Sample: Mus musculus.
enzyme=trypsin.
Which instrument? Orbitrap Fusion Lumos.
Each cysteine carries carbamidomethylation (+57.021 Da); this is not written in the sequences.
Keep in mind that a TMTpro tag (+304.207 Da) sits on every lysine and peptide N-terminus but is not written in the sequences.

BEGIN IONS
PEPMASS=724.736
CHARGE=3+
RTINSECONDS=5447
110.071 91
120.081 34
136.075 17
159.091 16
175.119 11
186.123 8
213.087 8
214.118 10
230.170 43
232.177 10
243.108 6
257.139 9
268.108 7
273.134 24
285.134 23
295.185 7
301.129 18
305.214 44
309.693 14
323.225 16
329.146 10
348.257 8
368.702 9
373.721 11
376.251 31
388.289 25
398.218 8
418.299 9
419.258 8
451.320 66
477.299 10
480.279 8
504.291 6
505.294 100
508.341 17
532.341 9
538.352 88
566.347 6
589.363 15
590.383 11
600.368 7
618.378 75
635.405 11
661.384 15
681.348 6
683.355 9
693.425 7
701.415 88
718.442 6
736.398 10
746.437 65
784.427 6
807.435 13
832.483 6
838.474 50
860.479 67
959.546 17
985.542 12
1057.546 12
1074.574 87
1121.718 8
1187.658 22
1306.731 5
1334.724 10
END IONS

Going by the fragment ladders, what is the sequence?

The 3+ precursor at m/z 724.736 corresponds to a neutral mass of 2171.186 Da.

y-ion ladder, read starting at the C-terminus, from H2O plus a proton (19.018):
y1 451.320: +432.302 = K(+304.21)
y2 538.352: +87.032 = S
y3 701.415: +163.063 = Y
y4 838.474: +137.059 = H
y5 985.542: +147.068 = F
Going from the last y ion to the whole peptide (MH+): 1186.65 = unidentified residues

b series, N-terminal residue first, counted from a proton (1.007):
b1 376.251: +375.244 = A with the terminal +304.21
b2 505.294: +129.043 = E
b3 618.378: +113.084 = L/I
b4 746.437: +128.059 = Q
b5 860.479: +114.042 = N
b6 959.546: +99.067 = V
b7 1074.574: +115.028 = D
b8 1187.658: +113.084 = L/I
b9 1334.724: +147.066 = F

Peptide match AELQNVDLFHYSK; calc. mass 2171.187 Da. The mass differences alone cannot distinguish L from I.

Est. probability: 99%
Peaks accounted for:
451.320,y1 +K
538.352,y2 +S
701.415,y3 +Y
838.474,y4 +H
985.542,y5 +F
376.251,b1 +A
505.294,b2 +E
618.378,b3 +L
746.437,b4 +Q
860.479,b5 +N
959.546,b6 +V
1074.574,b7 +D
1187.658,b8 +L
1334.724,b9 +F
736.398,b10++ +H
600.368,b3-H2O
1057.546,b7-NH3
348.257,a1
477.299,a2
590.383,a3
718.442,a4
832.483,a5
1306.731,a9
186.123,internal NV-CO
214.118,internal NV
243.108,internal QN
257.139,internal FH-CO
273.134,internal HY-CO
285.134,internal FH
301.129,internal HY
329.146,internal NVD
398.218,internal LFH
110.071,immonium H
120.081,immonium F
136.075,immonium Y
305.214,whole tag